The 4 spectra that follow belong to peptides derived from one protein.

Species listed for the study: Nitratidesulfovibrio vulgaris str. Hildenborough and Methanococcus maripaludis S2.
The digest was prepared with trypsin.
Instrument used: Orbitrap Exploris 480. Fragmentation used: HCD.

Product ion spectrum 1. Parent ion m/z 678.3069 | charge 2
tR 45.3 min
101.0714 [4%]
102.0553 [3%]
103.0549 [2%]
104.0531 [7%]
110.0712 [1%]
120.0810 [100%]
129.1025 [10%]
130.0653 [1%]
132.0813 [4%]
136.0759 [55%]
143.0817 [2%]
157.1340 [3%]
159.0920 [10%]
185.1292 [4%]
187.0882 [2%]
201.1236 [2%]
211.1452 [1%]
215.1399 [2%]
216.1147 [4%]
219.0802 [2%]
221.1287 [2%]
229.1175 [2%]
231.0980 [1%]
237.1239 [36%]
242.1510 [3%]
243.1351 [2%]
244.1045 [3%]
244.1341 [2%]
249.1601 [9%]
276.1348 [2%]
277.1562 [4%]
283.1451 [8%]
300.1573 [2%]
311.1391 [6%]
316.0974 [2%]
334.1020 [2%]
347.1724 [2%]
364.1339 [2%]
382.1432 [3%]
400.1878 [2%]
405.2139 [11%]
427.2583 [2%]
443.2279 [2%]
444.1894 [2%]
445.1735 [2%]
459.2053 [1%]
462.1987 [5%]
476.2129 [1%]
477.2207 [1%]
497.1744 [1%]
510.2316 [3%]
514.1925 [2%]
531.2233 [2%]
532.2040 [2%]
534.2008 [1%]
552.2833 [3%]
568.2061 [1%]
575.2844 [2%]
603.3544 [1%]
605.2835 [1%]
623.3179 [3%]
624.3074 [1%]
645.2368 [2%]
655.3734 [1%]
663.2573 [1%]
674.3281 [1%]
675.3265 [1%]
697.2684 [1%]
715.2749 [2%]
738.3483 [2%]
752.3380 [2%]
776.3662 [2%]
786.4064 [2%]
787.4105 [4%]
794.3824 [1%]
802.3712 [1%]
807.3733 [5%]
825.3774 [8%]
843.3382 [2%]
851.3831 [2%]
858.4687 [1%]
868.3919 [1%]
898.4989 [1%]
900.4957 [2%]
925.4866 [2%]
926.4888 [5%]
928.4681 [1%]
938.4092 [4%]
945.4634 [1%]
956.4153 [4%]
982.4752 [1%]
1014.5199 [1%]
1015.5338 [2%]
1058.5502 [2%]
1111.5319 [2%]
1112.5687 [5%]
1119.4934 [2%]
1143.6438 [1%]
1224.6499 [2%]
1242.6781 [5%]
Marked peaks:
- 237.1239: y_2 +FA
- 400.1878: y_3 +Y
- 531.2233: y_4 +M
- 277.1562: b_2 +YI
- 405.2139: b_3 +Q
- 552.2833: b_4 +F
- 623.3179: b_5 +A
- 738.3483: b_6 +D
- 825.3774: b_7 +S
- 956.4153: b_8 +M
- 1119.4934: b_9 +Y
- 715.2749: y_6-18
- 807.3733: b_7-18
- 938.4092: b_8-18
- 249.1601: a_2
- 219.0802: internal SM
- 242.1510: internal IQ
- 276.1348: internal QF
- 283.1451: internal YF-28
- 311.1391: internal YF
- 347.1724: internal QFA
- 364.1339: internal SMY-18
- 382.1432: internal SMY
- 462.1987: internal QFAD
- 497.1744: internal DSMY
- 101.0714: immonium Q
- 104.0531: immonium M
- 120.0810: immonium F
- 136.0759: immonium Y
Interpretation: YIQFADSMYFA
P(correct): 99%
Lower-ranked matches: nothing close

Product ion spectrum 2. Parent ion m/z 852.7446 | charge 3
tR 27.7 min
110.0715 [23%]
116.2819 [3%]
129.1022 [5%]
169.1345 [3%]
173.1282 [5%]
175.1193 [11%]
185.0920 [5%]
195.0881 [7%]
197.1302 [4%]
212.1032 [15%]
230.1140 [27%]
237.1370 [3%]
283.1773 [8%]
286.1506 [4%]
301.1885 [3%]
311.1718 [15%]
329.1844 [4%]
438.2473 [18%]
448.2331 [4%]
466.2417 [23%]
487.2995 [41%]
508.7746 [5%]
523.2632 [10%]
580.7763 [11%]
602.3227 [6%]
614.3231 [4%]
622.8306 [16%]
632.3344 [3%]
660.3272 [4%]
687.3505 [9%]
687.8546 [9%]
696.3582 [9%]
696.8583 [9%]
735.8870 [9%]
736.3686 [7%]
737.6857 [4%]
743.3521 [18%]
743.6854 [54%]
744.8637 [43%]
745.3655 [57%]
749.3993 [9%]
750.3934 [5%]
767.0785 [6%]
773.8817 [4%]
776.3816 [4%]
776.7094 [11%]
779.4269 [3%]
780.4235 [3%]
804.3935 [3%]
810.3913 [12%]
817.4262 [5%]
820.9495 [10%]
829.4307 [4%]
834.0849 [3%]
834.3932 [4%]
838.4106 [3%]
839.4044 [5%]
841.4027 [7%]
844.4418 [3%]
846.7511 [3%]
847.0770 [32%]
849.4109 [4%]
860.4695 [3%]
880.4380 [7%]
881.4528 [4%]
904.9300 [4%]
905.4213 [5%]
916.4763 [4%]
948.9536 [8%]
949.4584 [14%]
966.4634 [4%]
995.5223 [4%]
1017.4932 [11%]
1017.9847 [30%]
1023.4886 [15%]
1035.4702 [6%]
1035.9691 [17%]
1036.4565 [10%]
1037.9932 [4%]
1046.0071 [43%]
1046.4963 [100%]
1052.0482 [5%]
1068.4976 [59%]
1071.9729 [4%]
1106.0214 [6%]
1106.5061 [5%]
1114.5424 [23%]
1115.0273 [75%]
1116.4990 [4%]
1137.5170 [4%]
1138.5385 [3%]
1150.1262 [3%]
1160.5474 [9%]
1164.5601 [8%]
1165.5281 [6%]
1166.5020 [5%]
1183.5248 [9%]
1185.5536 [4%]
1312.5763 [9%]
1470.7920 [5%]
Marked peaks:
- 175.1193: y_1 +R
- 487.2995: y_4 +ALQ
- 602.3227: y_5 +D
- 749.3993: y_6 +F
- 880.4380: y_7 +M
- 1068.4976: y_9 +GM
- 1183.5248: y_10 +N[Deamidated]
- 1312.5763: y_11 +E
- 948.9536: y_16(2+)
- 1017.4932: y_17(2+) +H
- 1046.0071: y_18(2+) +G
- 230.1140: b_3 +GAT
- 329.1844: b_4 +V
- 466.2417: b_5 +H
- 523.2632: b_6 +G
- 660.3272: b_7 +H
- 508.7746: b_10(2+) +SLR
- 622.8306: b_12(2+) +LD
- 687.3505: b_13(2+) +E
- 744.8637: b_14(2+) +N[Deamidated]
- 1035.4702: b_19(2+)
- 286.1506: y_2-17
- 1165.5281: y_10-18
- 1166.5020: y_10-17
- 1106.0214: y_19-17(2+)
- 212.1032: b_3-18
- 311.1718: b_4-18
- 448.2331: b_5-18
- 614.3231: b_12-17(2+)
- 301.1885: a_4
- 438.2473: a_5
- 846.7511: parent-18(3+)
- 847.0770: parent-17(3+)
- 195.0881: internal HG
- 237.1370: internal VH
- 110.0715: immonium H
- 687.8546: b_13(2+) isotope
- 745.3655: b_14(2+) isotope
- 949.4584: y_16(2+) isotope
Interpretation: GATVHGHSLRLDEN[Deamidated]GMMFDALQR
P(correct): 99%
Lower-ranked matches: nothing close

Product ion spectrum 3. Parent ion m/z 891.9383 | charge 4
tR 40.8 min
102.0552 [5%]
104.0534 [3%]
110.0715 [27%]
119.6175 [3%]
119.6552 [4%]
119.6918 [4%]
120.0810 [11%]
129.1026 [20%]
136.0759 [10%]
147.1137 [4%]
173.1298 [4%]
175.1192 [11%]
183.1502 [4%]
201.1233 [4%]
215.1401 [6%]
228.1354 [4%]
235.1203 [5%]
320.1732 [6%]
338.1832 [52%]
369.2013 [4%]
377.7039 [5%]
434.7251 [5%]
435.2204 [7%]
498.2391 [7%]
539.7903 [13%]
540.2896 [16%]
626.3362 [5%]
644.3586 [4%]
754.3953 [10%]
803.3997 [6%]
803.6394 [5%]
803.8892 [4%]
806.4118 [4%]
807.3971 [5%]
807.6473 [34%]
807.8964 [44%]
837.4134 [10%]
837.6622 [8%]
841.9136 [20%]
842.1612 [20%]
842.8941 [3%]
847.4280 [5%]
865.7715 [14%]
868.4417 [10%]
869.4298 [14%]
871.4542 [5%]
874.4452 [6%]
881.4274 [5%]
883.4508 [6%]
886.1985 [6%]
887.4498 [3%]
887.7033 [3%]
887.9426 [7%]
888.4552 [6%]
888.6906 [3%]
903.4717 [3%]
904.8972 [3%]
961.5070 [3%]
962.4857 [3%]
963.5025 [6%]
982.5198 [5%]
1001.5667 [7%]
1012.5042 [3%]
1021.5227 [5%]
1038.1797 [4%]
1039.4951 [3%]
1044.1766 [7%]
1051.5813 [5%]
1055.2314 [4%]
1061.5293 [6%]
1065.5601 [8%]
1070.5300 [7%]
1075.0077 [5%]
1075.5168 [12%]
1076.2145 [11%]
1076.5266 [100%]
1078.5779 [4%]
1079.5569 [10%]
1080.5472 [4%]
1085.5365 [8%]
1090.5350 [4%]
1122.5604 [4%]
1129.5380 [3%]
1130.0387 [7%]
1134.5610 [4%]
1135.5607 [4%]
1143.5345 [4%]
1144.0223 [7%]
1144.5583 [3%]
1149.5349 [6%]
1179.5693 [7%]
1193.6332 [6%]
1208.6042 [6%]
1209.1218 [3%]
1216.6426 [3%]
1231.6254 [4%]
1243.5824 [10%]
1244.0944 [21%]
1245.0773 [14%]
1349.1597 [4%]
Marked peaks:
- 175.1192: y_1 +R
- 369.2013: y_3 +GH
- 498.2391: y_4 +E
- 626.3362: y_5 +K
- 754.3953: y_7 +GA
- 377.7039: y_7(2+)
- 869.4298: y_8 +N[Deamidated]
- 435.2204: y_8(2+)
- 982.5198: y_9 +L
- 1079.5569: y_10 +P
- 540.2896: y_10(2+)
- 1208.6042: y_11 +E
- 963.5025: y_17(2+)
- 1085.5365: y_19(2+) +ED
- 1044.1766: y_27(3+)
- 1076.5266: y_28(3+) +P
- 807.6473: y_28(4+)
- 841.9136: y_29(4+) +H
- 201.1233: b_2 +TV
- 338.1832: b_3 +H
- 903.4717: b_8
- 1149.5349: b_10 +MD
- 1129.5380: b_19(2+)
- 1243.5824: b_21(2+) +VE
- 1061.5293: y_10-18
- 1012.5042: y_18-17(2+)
- 320.1732: b_3-18
- 173.1298: a_2
- 887.4498: parent-18(4+)
- 235.1203: internal HP
- 102.0552: immonium E
- 104.0534: immonium M
- 110.0715: immonium H
- 120.0810: immonium F
- 136.0759: immonium Y
- 807.8964: y_28(4+) isotope
- 842.1612: y_29(4+) isotope
- 887.7033: parent-18(4+) isotope
- 1130.0387: b_19(2+) isotope
- 1244.0944: b_21(2+) isotope
Interpretation: TVHPPLEEMDFVEDYARDLVEPLN[Deamidated]GAKEGHR
P(correct): 90%
Lower-ranked matches: nothing close

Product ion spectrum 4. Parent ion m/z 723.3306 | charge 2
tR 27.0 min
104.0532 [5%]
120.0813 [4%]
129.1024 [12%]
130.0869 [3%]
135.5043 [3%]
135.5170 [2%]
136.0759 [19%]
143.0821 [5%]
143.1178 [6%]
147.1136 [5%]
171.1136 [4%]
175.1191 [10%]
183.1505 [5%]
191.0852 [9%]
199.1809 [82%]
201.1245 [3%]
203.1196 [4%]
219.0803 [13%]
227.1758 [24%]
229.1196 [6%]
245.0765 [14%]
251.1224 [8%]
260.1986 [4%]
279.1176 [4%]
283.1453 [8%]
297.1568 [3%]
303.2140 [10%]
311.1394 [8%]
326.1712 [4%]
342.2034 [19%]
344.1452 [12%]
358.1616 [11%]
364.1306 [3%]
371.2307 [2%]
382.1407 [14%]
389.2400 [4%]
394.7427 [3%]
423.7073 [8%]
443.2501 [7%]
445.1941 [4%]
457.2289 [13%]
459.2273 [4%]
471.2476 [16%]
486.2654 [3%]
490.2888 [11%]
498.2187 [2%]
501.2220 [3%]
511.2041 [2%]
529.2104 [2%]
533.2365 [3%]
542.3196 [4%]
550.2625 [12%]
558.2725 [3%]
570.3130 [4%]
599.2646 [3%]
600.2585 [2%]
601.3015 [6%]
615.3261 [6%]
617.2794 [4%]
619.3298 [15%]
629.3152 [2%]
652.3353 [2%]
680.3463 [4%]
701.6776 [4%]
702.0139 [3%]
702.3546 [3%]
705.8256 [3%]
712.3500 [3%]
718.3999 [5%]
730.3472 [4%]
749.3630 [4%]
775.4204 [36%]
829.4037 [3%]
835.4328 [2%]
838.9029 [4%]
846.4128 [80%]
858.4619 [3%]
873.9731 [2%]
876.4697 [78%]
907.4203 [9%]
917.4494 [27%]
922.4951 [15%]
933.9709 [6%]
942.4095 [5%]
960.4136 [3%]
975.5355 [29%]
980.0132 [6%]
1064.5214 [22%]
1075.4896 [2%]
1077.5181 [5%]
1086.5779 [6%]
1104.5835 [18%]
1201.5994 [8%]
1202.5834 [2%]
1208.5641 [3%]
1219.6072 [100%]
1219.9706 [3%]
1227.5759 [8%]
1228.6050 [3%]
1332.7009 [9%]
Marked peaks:
- 175.1191: y_1 +R
- 550.2625: y_4 +PYD
- 749.3630: y_6 +AQ
- 846.4128: y_7 +P
- 423.7073: y_7(2+)
- 917.4494: y_8 +A
- 459.2273: y_8(2+)
- 1064.5214: y_9 +F
- 1227.5759: y_10 +Y
- 219.0803: b_2 +SM
- 382.1407: b_3 +Y
- 529.2104: b_4 +F
- 600.2585: b_5 +A
- 533.2365: y_4-17
- 364.1306: b_3-18
- 511.2041: b_4-18
- 191.0852: a_2
- 297.1568: internal PAQ
- 104.0532: immonium M
- 120.0813: immonium F
- 136.0759: immonium Y
Interpretation: SMYFAPAQPYDR
P(correct): 99%
Lower-ranked matches: nothing close

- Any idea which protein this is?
  Methyl-coenzyme M reductase subunit gamma (mcrG, Q6LWZ6, Methanococcus maripaludis).

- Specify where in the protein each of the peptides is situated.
  TVHPPLEEMDFVEDYARDLVEPLNGAKEGHR (54-84), YIQFADSMYFA (87-97), SMYFAPAQPYDR (93-104), GATVHGHSLRLDENGMMFDALQR (156-178).

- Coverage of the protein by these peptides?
  The protein has 260 residues and they cover 72 of them (28%).